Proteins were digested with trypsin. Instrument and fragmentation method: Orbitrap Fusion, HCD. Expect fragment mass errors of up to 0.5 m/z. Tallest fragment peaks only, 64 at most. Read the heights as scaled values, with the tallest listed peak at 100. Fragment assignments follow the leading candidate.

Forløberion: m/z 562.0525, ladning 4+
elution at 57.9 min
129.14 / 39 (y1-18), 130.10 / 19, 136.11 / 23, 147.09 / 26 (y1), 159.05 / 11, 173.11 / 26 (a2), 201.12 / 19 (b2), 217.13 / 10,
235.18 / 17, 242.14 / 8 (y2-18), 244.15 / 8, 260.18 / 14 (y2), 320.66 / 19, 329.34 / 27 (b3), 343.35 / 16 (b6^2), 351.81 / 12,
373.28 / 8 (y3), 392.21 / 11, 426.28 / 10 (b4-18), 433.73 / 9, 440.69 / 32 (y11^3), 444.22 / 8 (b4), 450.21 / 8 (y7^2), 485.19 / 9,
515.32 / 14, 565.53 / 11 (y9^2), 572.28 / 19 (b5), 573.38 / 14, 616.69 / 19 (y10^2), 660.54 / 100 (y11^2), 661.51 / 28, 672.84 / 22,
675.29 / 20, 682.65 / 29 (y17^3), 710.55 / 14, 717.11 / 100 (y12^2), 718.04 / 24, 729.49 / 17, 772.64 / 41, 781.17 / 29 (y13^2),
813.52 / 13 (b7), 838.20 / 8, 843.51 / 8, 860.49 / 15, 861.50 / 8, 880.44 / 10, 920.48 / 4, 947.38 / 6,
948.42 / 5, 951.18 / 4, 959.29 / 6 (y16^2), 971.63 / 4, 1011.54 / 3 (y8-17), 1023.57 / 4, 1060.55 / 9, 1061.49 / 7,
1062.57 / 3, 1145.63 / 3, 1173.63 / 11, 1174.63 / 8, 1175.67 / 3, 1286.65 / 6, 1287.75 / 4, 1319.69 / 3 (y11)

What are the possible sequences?
* AEKDQLQLSCTELRQELLK, 0.99

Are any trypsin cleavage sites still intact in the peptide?
missed=2; after K3 and R14.

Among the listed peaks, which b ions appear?
b2, b3, b4, b5, b6 and b7.